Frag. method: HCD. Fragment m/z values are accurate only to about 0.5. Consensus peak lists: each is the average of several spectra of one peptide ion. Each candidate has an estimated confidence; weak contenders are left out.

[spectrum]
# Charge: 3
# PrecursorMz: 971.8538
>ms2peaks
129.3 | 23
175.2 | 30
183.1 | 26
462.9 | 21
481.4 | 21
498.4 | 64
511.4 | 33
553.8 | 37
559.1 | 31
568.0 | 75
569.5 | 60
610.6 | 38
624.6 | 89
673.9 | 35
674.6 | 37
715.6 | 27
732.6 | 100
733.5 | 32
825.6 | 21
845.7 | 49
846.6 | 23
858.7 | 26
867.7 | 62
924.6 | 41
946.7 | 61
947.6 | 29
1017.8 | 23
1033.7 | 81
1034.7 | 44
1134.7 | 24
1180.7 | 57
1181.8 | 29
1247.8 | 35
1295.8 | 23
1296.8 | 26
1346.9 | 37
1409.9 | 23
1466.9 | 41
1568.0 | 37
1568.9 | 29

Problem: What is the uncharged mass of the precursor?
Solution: The calculation (m/z − 1.00728) × 3 returns 2912.540 Da.

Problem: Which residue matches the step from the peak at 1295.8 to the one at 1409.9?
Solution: The observed gap, 114.1, agrees with the residue mass of asparagine (N), 114.0.

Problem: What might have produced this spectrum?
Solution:
* ESDVTHRVPIIVTGNDFSTLYAPLIR (99%)

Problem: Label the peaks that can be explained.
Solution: 175.2 y1 | 462.9 b8++ | 481.4 y4-NH3 | 498.4 y4 | 511.4 b9++ | 568.0 b10++ | 569.5 y5 | 624.6 b11++ | 673.9 b12++ | 715.6 b13-H2O++ | 732.6 y6 | 733.5 y6 isotope | 845.7 y7 | 846.6 y7 isotope | 858.7 b16-H2O++ | 867.7 b16++ | 924.6 b8 | 946.7 y8 | 947.6 y8 isotope | 1033.7 y9 | 1034.7 y9 isotope | 1134.7 b10 | 1180.7 y10 | 1181.8 y10 isotope | 1247.8 b11 | 1295.8 y11 | 1346.9 b12 | 1409.9 y12 | 1466.9 y13 | 1568.0 y14 | 1568.9 y14 isotope